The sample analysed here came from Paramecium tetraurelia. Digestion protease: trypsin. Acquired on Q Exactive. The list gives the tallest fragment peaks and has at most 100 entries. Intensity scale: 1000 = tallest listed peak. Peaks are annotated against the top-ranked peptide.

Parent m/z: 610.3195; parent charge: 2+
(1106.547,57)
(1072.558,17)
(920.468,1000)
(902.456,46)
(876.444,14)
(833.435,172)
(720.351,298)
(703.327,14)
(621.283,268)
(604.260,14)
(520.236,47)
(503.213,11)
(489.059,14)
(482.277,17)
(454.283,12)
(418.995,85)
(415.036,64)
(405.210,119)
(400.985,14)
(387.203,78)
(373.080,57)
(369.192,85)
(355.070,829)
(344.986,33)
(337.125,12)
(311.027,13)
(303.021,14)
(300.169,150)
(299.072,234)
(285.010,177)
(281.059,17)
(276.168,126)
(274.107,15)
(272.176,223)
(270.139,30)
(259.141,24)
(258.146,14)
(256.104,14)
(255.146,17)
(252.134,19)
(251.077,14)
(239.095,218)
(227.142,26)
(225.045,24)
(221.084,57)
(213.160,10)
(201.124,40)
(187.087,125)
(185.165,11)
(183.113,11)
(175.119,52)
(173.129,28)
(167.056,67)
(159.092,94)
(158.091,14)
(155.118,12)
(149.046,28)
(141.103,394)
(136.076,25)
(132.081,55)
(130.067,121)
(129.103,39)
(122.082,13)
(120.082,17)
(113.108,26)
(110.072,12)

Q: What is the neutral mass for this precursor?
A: The expression (m/z − 1.00728) × 2 evaluates to 1218.624 Da.

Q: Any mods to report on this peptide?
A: No modification to report.

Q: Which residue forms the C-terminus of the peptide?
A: It is arginine (R).

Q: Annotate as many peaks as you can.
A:
  175.119 y1
  276.168 y2
  405.210 y3
  520.236 y4
  621.283 y5
  720.351 y6
  833.435 y7
  920.468 y8
  1106.547 y9
  300.169 b2
  387.203 b3
  158.091 y1-NH3
  259.141 y2-NH3
  503.213 y4-NH3
  604.260 y5-NH3
  703.327 y6-NH3
  902.456 y8-H2O
  369.192 b3-H2O
  482.277 b4-H2O
  272.176 a2
  173.129 SL-CO internal
  183.113 SL-H2O internal
  185.165 LV-CO internal
  201.124 SL internal
  213.160 LV internal
  159.092 imm(W)

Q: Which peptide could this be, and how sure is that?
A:
* LWSLVTDETR (99%)

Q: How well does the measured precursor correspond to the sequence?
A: theoretical_mz=610.3195; error=0.0 ppm.

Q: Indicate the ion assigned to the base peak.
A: The ion y8 gives the peak at m/z 920.468; it corresponds to the last 8 residues (SLVTDETR), charge 1+.